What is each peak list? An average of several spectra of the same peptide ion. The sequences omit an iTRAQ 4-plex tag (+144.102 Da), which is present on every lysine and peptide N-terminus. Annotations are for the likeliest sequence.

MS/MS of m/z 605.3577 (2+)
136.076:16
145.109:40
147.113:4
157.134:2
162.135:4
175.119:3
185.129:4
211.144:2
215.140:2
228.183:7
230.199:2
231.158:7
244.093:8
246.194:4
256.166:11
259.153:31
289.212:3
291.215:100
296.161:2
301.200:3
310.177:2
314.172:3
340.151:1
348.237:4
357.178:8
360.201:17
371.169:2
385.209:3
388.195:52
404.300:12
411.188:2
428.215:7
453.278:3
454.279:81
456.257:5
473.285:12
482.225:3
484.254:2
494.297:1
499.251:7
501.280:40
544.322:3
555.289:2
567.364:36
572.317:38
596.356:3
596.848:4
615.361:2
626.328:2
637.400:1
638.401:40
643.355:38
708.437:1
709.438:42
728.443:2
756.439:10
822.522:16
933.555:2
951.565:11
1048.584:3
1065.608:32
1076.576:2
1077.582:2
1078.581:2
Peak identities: 291.215 y1; 454.279 y2; 388.195 b2; 709.438 y5; 145.109 cleaved tag; 501.280 b3; 638.401 y4; 572.317 b4; 643.355 b5; 567.364 y3; 259.153 b1; 360.201 a2; 822.522 y6; 136.076 Imm-Y; 473.285 a3; 951.565 y7; 256.166 LAA internal; 756.439 b6; 231.158 a1; 185.129 LA internal; 596.848 parent-NH3++; 596.356 parent-H2O++; 385.209 ELAA internal; 314.172 ELA internal; 544.322 a4; 484.254 b3-NH3; 933.555 y7-H2O; 296.161 ELA-H2O internal; 371.169 b2-NH3; 555.289 b4-NH3; 157.134 LA-CO internal; 728.443 a6; 615.361 a5; 626.328 b5-NH3
Assignment: NELAALYK
Chance of being right: 99%
Elemental formula: C50[13C]6H92N12[15N]2O15
Backbone bonds with an ion: 7 of 7
Order taken from the database: none

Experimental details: In terms of species, the sample is from Plasmodium falciparum. Note that fragmentation was by HCD.